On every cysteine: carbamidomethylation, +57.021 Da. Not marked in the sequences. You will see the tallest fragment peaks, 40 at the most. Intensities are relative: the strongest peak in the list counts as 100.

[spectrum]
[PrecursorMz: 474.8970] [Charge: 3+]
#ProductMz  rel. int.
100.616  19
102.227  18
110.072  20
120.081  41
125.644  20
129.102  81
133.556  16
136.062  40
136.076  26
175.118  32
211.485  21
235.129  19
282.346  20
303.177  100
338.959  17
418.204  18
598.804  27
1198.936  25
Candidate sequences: no peptide assigned

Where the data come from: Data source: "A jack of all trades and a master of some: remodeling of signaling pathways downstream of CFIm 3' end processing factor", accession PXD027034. Sampled organism(s): Homo sapiens. Conditions of this sample: material: cultured cells (cell line). For these measurements the instrument was Q Exactive HF.